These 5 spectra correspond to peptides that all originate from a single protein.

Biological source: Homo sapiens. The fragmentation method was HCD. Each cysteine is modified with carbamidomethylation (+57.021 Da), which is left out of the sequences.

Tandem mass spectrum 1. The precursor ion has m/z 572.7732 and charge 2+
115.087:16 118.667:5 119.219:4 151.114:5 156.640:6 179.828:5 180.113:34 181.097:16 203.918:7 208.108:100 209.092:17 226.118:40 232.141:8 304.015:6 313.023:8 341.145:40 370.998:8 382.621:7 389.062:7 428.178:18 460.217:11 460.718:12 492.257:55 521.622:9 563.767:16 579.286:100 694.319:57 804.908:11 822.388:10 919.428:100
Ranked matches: {"QPPQDSPYGR": 0.99}
Marked peaks: 208.108 b2-H2O+; 209.092 b2-NH3+; 226.118 b2+; 232.141 y2+; 341.145 int PQD; 428.178 int PQDS; 460.217 y8++; 460.718 y8++ isotope; 492.257 y4+; 563.767 parent-H2O++; 579.286 y5+; 694.319 y6+; 919.428 y8+

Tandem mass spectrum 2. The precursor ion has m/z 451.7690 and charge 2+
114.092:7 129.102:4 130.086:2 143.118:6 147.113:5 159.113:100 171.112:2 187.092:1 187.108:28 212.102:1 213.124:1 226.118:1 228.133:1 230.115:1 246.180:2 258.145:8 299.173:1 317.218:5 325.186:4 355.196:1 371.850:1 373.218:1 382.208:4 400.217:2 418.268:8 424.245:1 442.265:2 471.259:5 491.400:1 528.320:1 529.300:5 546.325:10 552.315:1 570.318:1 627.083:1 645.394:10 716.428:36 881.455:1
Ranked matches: {"SVAVQTAVK": 0.99}
Marked peaks: 129.102 y1-H2O+; 130.086 y1-NH3+; 143.118 int VA-CO; 147.113 y1+; 159.113 a2+; 171.112 int VA; 187.108 b2+; 212.102 int QT-H2O; 228.133 int VQ; 230.115 int QT; 246.180 y2+; 258.145 b3+; 299.173 int AVQ; 317.218 y3+; 400.217 int AVQT; 418.268 y4+; 529.300 y5-NH3+; 546.325 y5+; 645.394 y6+; 716.428 y7+

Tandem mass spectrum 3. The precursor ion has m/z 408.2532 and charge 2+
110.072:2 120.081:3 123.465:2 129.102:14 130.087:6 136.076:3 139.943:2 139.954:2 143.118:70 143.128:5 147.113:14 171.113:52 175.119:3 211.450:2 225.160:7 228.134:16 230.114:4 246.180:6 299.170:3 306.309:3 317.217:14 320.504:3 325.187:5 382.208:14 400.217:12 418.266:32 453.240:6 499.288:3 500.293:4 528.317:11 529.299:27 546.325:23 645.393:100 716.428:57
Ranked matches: {"VAVQTAVK": 0.99}
Marked peaks: 129.102 y1-H2O+; 130.087 y1-NH3+; 143.118 a2+; 147.113 y1+; 171.113 b2+; 228.134 int VQ; 230.114 int QT; 246.180 y2+; 299.170 int AVQ; 317.217 y3+; 400.217 int AVQT; 418.266 y4+; 499.288 b5+; 528.317 y5-H2O+; 529.299 y5-NH3+; 546.325 y5+; 645.393 y6+; 716.428 y7+

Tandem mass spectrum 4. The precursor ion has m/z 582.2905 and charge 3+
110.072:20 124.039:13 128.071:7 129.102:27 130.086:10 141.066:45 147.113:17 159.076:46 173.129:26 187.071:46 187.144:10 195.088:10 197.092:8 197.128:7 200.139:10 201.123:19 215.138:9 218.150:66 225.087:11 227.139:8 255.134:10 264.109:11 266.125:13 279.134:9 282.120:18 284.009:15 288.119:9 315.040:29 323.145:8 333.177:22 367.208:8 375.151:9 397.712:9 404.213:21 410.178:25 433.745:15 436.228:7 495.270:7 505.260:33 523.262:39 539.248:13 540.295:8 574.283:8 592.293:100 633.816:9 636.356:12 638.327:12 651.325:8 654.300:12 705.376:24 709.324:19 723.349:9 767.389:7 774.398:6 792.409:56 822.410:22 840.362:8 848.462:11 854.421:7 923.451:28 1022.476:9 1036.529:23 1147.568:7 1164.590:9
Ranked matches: {"GEISGHQLMSLSTADAK": 0.99}
Marked peaks: 110.072 imm. H; 129.102 y1-H2O+; 130.086 y1-NH3+; 147.113 y1+; 159.076 a2+; 187.071 b2+; 195.088 int GH; 200.139 y2-H2O+; 201.123 y2-NH3+; 218.150 y2+; 264.109 int SGH-H2O; 266.125 int HQ; 282.120 int SGH; 288.119 int TAD; 323.145 int GHQ; 333.177 y3+; 375.151 int STAD; 404.213 y4+; 410.178 int SGHQ; 436.228 int GHQL; 505.260 y5+; 574.283 y6-H2O+; 592.293 y6+; 651.325 y12++; 705.376 y7+; 709.324 b7+; 723.349 y14++; 774.398 y8-H2O+; 792.409 y8+; 822.410 b8+; 923.451 y9+; 1022.476 b10-H2O+; 1036.529 y10+; 1147.568 y11-NH3+; 1164.590 y11+

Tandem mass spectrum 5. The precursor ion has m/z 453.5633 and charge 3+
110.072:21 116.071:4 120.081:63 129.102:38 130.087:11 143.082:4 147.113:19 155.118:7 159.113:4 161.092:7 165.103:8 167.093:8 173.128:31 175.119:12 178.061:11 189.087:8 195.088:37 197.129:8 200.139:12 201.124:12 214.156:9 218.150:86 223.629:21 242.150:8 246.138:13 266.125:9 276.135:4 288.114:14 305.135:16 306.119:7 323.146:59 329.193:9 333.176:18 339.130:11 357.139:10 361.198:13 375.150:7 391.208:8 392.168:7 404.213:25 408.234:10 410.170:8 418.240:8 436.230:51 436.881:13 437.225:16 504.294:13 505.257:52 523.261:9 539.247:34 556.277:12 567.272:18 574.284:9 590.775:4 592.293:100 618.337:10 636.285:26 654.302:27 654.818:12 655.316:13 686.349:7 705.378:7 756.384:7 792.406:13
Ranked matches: {"GHQLMSLSTADAK": 0.99}
Marked peaks: 110.072 imm. H; 129.102 y1-H2O+; 130.087 y1-NH3+; 147.113 y1+; 161.092 int ST-CO; 167.093 y3++; 189.087 int ST; 195.088 b2+; 200.139 y2-H2O+; 201.124 y2-NH3+; 214.156 int QL-CO; 218.150 y2+; 242.150 int QL; 266.125 int HQ; 305.135 b3-H2O+; 306.119 b3-NH3+; 323.146 b3+; 333.176 y3+; 375.150 int STAD; 404.213 y4+; 408.234 a4+; 436.230 b4+; 505.257 y5+; 567.272 b5+; 574.284 y6-H2O+; 592.293 y6+; 654.302 b6+; 705.378 y7+; 792.406 y8+

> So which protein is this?
Phytanoyl-CoA hydroxylase-interacting protein (PHYHIP, Q92561).

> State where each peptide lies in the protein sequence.
SVAVQTAVK (85-93), VAVQTAVK (86-93), QPPQDSPYGR (194-203), GEISGHQLMSLSTADAK (300-316), GHQLMSLSTADAK (304-316).

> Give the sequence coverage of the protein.
11% (36 of 330 residues).